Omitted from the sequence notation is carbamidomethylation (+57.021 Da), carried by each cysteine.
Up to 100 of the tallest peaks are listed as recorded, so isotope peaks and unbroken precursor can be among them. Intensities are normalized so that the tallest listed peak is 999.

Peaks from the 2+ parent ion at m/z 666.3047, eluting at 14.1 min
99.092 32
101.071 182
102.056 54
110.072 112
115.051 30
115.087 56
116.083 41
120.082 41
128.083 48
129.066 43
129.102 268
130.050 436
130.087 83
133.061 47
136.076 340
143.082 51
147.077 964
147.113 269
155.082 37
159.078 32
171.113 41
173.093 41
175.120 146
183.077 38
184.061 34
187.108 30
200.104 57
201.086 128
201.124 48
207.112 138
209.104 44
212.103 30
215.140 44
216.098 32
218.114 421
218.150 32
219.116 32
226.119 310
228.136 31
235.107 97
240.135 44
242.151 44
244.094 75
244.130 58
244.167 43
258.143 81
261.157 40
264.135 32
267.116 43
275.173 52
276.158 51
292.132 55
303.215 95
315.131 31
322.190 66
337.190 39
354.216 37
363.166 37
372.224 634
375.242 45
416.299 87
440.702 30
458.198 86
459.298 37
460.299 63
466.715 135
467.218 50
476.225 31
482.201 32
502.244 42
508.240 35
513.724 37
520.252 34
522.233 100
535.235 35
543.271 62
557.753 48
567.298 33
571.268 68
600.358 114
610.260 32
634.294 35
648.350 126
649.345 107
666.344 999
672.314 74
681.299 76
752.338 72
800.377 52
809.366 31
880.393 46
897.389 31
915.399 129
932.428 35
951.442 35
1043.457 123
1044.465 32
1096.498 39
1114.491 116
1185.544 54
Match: YAQAHTQDQAAQ
Confidence: 0.99
Monoisotopic mass: 1330.5902 Da | Explained intensity: 45% | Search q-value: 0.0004 | Species: Caenorhabditis elegans | Observed mass: 1330.595 Da | Stretches of unproven order: Y1-A2, A4-H5
Fragment ions: 101.071 [Imm-Q]; 110.072 [Imm-H]; 115.087 [int AA-CO]; 129.066 [y1-H2O]; 130.050 [y1-NH3]; 136.076 [Imm-Y]; 143.082 [int AA]; 147.077 [y1]; 200.104 [y2-H2O]; 201.086 [y2-NH3]; 207.112 [a2]; 209.104 [int AH]; 216.098 [int QD-CO]; 218.114 [y2]; 219.116 [y2 13C]; 235.107 [b2]; 244.094 [int QD]; 315.131 [int DQA]; 363.166 [b3]; 440.702 [y8-H2O²⁺]; 458.198 [b8²⁺]; 476.225 [y9-H2O²⁺]; 482.201 [int HTQD]; 513.724 [b9-NH3²⁺]; 522.233 [b9²⁺]; 543.271 [a5]; 557.753 [b10²⁺]; 571.268 [b5]; 672.314 [b6]; 800.377 [b7]; 880.393 [y8-H2O]; 897.389 [b8-H2O]; 915.399 [b8]; 951.442 [y9-H2O]; 1043.457 [b9]; 1044.465 [b9 13C]; 1096.498 [b10-H2O]; 1114.491 [b10]; 1185.544 [b11]

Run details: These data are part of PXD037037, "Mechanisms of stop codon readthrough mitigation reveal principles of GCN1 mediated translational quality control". The study covers Caenorhabditis elegans and Homo sapiens. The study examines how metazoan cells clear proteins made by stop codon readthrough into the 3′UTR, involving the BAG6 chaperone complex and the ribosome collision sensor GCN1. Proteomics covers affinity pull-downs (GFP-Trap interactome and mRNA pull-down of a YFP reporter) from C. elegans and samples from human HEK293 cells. Digestion enzyme: trypsin. Fragmentation by HCD; spectra measured on Q Exactive HF.